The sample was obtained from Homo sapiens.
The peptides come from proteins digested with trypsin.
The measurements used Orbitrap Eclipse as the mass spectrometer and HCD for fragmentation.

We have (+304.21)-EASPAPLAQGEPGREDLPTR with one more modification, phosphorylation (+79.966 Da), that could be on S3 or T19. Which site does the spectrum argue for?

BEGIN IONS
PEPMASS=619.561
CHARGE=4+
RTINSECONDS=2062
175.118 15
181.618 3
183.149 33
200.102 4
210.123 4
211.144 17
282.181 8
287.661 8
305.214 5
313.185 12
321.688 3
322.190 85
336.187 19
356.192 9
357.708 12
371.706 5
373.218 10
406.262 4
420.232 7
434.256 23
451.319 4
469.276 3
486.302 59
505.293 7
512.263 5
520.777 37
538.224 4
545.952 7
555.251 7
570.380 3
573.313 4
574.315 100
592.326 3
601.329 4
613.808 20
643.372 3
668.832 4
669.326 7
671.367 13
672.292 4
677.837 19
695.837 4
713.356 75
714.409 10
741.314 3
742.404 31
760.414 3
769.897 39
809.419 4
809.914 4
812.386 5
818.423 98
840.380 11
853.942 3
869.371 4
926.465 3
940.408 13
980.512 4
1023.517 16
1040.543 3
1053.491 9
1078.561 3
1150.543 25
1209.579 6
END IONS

The fragment evidence, y4 at 486.302, y13++ at 713.356 and y15++ at 818.423, agrees with S3 but not with T19. S3 carries the modification: (+304.21)-EAS(+79.97)PAPLAQGEPGREDLPTR.

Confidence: 99%
Peak identities: 175.12 [y1], 373.22 [y3], 486.30 [y4], 601.33 [y5], 1040.54 [y9], 520.78 [y9++], 613.81 [y11++], 677.84 [y12++], 713.36 [y13++], 769.90 [y14++], 818.42 [y15++], 545.95 [y15+++], 853.94 [y16++], 434.26 [b1], 505.29 [b2], 672.29 [b3], 840.38 [b5], 356.19 [y3-NH3], 469.28 [y4-NH3], 926.47 [y8-NH3], 1023.52 [y9-NH3], 512.26 [y9-NH3++], 1209.58 [y11-NH3], 668.83 [y12-H2O++], 669.33 [y12-NH3++], 809.42 [y15-H2O++], 809.91 [y15-NH3++], 574.32 [b3-H3PO4], 671.37 [b4-H3PO4], 742.40 [b5-H3PO4], 406.26 [a1], 812.39 [a5], 183.15 [int. PL-CO], 200.10 [int. AQ], 211.14 [int. PL], 282.18 [int. APL], 313.19 [int. LAQ], 555.25 [int. PGRED], 305.21 [cleaved tag]